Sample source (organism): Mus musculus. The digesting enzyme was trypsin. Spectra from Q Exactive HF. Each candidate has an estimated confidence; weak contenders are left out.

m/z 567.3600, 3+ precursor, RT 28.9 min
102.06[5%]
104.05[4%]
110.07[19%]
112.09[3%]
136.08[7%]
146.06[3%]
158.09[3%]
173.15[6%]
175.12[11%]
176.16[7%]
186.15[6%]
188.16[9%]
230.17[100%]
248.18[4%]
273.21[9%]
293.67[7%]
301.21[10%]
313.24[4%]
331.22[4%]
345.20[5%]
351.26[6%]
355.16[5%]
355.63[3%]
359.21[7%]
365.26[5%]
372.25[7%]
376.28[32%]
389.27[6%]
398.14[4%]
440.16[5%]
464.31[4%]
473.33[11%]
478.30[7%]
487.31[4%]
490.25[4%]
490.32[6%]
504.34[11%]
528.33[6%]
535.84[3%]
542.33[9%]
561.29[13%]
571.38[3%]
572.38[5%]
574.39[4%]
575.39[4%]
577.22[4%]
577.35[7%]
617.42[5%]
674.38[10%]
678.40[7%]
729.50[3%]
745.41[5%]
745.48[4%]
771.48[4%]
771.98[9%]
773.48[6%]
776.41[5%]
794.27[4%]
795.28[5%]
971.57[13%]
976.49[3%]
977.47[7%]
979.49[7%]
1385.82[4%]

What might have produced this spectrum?
(tmt)-AAK(tmt)PEQIQK(tmt)
Match confidence: 0.90

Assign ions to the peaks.
376.28  y1
504.34  y2
617.42  y3
745.48  y4
971.57  y6
301.21  b1
372.25  b2
729.50  b3
365.26  b3^2+
478.30  b5^2+
542.33  b6^2+
487.31  y2-17
273.21  a1
355.16  int. PEQ
102.06  imm. E
230.17  whole tag

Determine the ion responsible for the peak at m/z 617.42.
The peak at m/z 617.42 is y3: the last 3 residues (IQK), charge 1+.

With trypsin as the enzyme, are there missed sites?
There are none.